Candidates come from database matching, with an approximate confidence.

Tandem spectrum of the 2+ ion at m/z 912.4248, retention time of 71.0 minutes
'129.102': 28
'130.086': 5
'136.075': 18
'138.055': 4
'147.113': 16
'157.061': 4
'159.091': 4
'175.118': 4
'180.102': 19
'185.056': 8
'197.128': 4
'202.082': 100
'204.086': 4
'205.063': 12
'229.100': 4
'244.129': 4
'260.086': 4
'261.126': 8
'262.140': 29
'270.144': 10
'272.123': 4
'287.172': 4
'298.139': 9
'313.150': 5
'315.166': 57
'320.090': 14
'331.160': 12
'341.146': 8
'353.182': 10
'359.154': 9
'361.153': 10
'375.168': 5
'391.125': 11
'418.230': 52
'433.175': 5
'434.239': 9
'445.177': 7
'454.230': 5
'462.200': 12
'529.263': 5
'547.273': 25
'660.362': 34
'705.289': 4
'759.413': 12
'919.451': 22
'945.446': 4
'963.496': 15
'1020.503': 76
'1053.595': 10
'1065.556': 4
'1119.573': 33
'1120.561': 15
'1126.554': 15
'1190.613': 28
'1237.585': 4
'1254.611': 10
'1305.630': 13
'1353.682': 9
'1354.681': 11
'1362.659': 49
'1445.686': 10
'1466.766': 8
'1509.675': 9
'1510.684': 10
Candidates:
  SNLM[Oxidation]GDAVTC[Carbamidomethyl]VLEGVDK (90%)
Elemental formula: C74H126N20O29S2
Calculated monoisotopic mass: 1822.8441 Da
Bond coverage: 13 of 16
Order taken from the database: S1-N2, C10-V11, G14-V15
Interpreted peaks:
147.113: y1+ +K
262.140: y2+ +D
418.230: y4+ +GV
547.273: y5+ +E
660.362: y6+ +L
919.451: y8+ +C[Carbamidomethyl]V
1020.503: y9+ +T
1119.573: y10+ +V
1190.613: y11+ +A
1305.630: y12+ +D
1362.659: y13+ +G
202.082: b2+ +SN
315.166: b3+ +L
462.200: b4+ +M[Oxidation]
705.289: b7+ +GDA
129.102: y1-H2O+
130.086: y1-NH3+
244.129: y2-H2O+
529.263: y5-H2O+
1445.686: y14-CH4SO+
185.056: b2-NH3+
298.139: b3-NH3+
445.177: b4-NH3+
287.172: a3+
205.063: int M[Oxidation]G
261.126: int LM[Oxidation]
272.123: int GVD
320.090: int M[Oxidation]GD
361.153: int VTC[Carbamidomethyl]
375.168: int NLM[Oxidation]
391.125: int M[Oxidation]GDA
433.175: int LM[Oxidation]GD

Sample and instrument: The specimen is from Dreissena polymorpha. Proteolysis was carried out with trypsin. Which instrument? Q Exactive HF.